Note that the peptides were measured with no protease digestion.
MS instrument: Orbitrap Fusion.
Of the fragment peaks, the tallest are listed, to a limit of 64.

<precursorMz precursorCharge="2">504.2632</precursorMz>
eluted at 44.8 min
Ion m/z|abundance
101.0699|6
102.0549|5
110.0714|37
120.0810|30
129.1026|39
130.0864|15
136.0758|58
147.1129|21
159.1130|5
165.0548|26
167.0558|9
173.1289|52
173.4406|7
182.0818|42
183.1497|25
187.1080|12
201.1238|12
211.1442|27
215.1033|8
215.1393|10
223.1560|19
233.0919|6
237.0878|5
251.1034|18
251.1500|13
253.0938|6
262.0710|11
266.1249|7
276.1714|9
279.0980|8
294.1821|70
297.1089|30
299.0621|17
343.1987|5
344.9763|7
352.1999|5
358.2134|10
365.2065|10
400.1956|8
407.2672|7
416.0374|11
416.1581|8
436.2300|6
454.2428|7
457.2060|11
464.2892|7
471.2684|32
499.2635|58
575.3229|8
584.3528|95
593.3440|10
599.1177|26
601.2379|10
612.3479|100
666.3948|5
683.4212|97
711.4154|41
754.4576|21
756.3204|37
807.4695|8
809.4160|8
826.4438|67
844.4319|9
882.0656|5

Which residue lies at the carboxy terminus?
Tyrosine, symbol Y.

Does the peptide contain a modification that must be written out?
None to report.

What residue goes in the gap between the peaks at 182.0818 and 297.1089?
Delta = 115.0271; match: aspartate (D) (residue mass 115.0269).

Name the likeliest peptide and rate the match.
REGGVIVDY
Match confidence: 0.99
Lower-ranked matches: nothing close

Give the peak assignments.
immonium E at 102.0549 | immonium Y at 136.0758 | y(1) at 182.0818 | y(2)-H2O at 279.0980 | y(2) at 297.1089 | b(4) at 400.1956 | a(5) at 471.2684 | b(5) at 499.2635 | a(6) at 584.3528 | b(6) at 612.3479 | a(7) at 683.4212 | b(7) at 711.4154 | b(8)-NH3 at 809.4160 | b(8) at 826.4438

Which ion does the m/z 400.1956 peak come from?
m/z 400.1956 is b(4): the first 4 residues (REGG), charge 1+.

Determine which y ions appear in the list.
y1 and y2.